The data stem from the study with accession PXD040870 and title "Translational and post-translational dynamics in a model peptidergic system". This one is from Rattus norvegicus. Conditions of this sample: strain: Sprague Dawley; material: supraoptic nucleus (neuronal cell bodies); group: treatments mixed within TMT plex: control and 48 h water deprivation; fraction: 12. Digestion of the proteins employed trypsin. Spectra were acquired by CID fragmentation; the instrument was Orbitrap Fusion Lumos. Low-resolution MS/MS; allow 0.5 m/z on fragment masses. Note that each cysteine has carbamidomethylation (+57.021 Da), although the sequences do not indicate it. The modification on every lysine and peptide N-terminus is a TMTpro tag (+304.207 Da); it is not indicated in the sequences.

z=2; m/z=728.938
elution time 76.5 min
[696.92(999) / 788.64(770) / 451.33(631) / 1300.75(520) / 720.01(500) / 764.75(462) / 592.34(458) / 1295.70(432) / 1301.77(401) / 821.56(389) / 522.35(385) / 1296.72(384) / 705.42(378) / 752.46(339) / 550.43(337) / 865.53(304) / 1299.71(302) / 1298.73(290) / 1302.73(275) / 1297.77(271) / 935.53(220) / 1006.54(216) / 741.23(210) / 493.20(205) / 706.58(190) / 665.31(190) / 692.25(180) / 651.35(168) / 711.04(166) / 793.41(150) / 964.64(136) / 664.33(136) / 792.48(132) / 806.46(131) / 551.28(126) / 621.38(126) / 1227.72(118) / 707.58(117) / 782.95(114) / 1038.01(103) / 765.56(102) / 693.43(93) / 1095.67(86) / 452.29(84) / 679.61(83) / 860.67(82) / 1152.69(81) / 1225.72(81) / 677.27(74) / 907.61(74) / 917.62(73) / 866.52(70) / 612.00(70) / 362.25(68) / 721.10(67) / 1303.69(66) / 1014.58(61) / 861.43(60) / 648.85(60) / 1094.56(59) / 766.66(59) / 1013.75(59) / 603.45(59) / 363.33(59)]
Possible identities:
1) GMVITEAK, confident, 99%
PTMs: only the fixed ones
Chemical formula: C52[13C]14H115N11[15N]4O18S
Monoisotopic mass: 1455.8616 Da
Share of listed intensity explained: 34%
Cleavages seen: 7 of 7
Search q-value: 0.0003
Stretches of unproven order: none
Fragment matches:
b1: 362.25
y1: 451.33
y1 13C: 452.29
b2: 493.20
y2: 522.35
b3: 592.34
y3: 651.35
b4: 705.42
b4 13C: 706.58
p-H2O^2+: 720.01
y4: 752.46
b5: 806.46
y5: 865.53
y5 13C: 866.52
a6: 907.61
b6-H2O: 917.62
b6: 935.53
y6: 964.64
b7: 1006.54
y7: 1095.67